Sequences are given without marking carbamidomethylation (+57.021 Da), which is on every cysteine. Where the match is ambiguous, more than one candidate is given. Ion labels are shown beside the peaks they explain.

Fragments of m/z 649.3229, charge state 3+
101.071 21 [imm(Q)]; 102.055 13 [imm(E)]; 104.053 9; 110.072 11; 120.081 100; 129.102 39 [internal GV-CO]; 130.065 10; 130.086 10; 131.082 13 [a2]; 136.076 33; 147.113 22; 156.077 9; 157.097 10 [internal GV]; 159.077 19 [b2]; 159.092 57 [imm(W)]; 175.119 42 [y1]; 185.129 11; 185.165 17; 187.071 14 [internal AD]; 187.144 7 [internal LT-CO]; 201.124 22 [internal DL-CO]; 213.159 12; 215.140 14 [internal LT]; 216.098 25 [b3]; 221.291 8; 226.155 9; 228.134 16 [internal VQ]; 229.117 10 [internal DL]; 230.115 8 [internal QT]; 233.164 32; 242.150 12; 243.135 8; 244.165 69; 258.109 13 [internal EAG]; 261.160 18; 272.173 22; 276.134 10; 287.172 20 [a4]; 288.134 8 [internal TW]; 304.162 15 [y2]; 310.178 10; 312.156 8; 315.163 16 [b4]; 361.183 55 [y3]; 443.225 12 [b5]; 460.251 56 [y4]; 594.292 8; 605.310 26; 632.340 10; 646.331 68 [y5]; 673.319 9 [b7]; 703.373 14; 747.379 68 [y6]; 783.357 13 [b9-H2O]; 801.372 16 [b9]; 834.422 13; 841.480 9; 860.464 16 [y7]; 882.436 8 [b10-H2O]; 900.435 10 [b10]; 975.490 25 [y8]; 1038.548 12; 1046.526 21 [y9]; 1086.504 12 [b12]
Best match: SAGVQTEAGVADLTWVGER
Confidence in the match: very high, 99%
Source protein: Methylosome protein WDR77 (WDR77, Q9BQA1); Protein positions: 74-92; Organism: Homo sapiens; Observed mass: 1944.947 Da; Peptide ends: one end was not made by the enzyme; Stretches of unproven order: S1-A2, T6-E7, A8-G9

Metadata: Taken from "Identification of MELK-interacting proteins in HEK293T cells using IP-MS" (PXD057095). Sample source (organism): Homo sapiens. Recorded for this sample: strain: HEK293T; material: cell lysate; extract: anti-FLAG immunoprecipitate, 3×FLAG peptide eluate; time: 48 h after transfection. Proteins were digested with trypsin. The measurements used Q Exactive HF as the mass spectrometer and HCD for fragmentation.